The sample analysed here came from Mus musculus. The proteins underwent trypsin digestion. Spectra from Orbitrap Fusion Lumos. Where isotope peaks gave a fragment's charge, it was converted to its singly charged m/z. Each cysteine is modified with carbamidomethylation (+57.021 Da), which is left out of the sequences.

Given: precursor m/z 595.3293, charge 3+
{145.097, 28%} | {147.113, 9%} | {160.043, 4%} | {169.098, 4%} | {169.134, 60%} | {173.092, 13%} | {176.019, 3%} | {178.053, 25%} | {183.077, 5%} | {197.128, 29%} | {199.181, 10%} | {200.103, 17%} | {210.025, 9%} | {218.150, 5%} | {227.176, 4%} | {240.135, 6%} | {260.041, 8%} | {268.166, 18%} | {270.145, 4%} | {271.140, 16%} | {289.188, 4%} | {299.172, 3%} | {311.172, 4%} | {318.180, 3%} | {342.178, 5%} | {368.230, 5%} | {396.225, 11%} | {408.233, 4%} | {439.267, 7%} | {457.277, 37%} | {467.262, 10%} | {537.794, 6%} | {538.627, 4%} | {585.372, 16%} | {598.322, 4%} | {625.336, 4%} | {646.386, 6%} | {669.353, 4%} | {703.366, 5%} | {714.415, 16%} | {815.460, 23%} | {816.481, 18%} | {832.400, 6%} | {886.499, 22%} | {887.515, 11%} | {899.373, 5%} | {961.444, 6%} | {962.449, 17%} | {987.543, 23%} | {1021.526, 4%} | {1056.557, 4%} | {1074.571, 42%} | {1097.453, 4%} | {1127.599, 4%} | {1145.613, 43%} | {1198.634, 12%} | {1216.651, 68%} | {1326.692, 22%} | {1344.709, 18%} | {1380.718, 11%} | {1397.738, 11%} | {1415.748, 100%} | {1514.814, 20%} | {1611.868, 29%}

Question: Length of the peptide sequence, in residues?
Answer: It contains 19 residues.

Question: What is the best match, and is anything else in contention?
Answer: TAPVAQAASTATEKPAAAK [probable]

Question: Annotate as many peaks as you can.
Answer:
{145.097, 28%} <y3++> | {147.113, 9%} <y1> | {160.043, 4%} <?> | {169.098, 4%} <int AP> | {169.134, 60%} <int PV-CO> | {173.092, 13%} <b2> | {176.019, 3%} <?> | {178.053, 25%} <?> | {183.077, 5%} <?> | {197.128, 29%} <int PV> | {199.181, 10%} <?> | {200.103, 17%} <int AQ> | {210.025, 9%} <?> | {218.150, 5%} <y2> | {227.176, 4%} <?> | {240.135, 6%} <int PAA> | {260.041, 8%} <?> | {268.166, 18%} <int APV> | {270.145, 4%} <b3> | {271.140, 16%} <int AQA> | {289.188, 4%} <y3> | {299.172, 3%} <int VAQ> | {311.172, 4%} <int PAAA> | {318.180, 3%} <?> | {342.178, 5%} <int AQAA> | {368.230, 5%} <int KPAA> | {396.225, 11%} <int PVAQ> | {408.233, 4%} <y8++> | {439.267, 7%} <?> | {457.277, 37%} <y5> | {467.262, 10%} <int PVAQA> | {537.794, 6%} <y11++> | {538.627, 4%} <?> | {585.372, 16%} <y6> | {598.322, 4%} <?> | {625.336, 4%} <?> | {646.386, 6%} <?> | {669.353, 4%} <?> | {703.366, 5%} <?> | {714.415, 16%} <y7> | {815.460, 23%} <y8> | {816.481, 18%} <?> | {832.400, 6%} <?> | {886.499, 22%} <y9> | {887.515, 11%} <?> | {899.373, 5%} <?> | {961.444, 6%} <?> | {962.449, 17%} <?> | {987.543, 23%} <y10> | {1021.526, 4%} <?> | {1056.557, 4%} <y11-H2O> | {1074.571, 42%} <y11> | {1097.453, 4%} <?> | {1127.599, 4%} <y12-H2O> | {1145.613, 43%} <y12> | {1198.634, 12%} <y13-H2O> | {1216.651, 68%} <y13> | {1326.692, 22%} <y14-H2O> | {1344.709, 18%} <y14> | {1380.718, 11%} <?> | {1397.738, 11%} <y15-H2O> | {1415.748, 100%} <y15> | {1514.814, 20%} <y16> | {1611.868, 29%} <y17>

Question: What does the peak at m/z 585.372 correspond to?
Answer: m/z 585.372 is identified as y6, representing the last 6 residues (KPAAAK), charge 1+.

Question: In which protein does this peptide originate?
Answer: Histone H1.1 (H1-1, P43275), residues 4 to 22.

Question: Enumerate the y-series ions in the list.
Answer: y1, y2, y3, y5, y6, y7, y8, y9, y10, y11, y12, y13, y14, y15, y16 and y17.